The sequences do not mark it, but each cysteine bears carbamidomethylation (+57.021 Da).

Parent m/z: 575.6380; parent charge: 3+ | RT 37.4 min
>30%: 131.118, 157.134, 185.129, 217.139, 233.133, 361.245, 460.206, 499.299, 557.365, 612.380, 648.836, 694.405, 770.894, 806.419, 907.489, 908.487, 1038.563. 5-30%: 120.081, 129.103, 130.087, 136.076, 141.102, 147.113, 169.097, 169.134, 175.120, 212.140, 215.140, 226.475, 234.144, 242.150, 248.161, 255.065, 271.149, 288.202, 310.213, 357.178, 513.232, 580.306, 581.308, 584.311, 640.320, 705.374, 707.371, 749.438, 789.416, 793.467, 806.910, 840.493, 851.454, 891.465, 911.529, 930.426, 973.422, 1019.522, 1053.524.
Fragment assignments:
  157.13 a2
  175.12 y1
  185.13 b2
  288.20 y2
  499.30 y4
  584.31 y10++
  612.38 y5
  640.32 y11-NH3++
  648.84 y11++
  705.37 y12++
  749.44 y6
  770.89 y13++
  806.42 y14++
  1038.56 y9
Best hit: IAMIEESTTHLPNLR
Chance of being right: 0.99
Mods: none; Calculated mass: 1723.8927 Da; Backbone bonds with an ion: 11 of 14; Measured neutral mass: 1723.892 Da; Order not shown by the fragments: S7-T9, P12-N13

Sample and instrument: Sample details: organism: Mycobacterium smegmatis; material: cell lysate immunoprecipitate; treatment: anti-FLAG pull-down; time: 12 h growth. The peptides come from proteins digested with trypsin. How were the spectra acquired? On orbitrap, using HCD.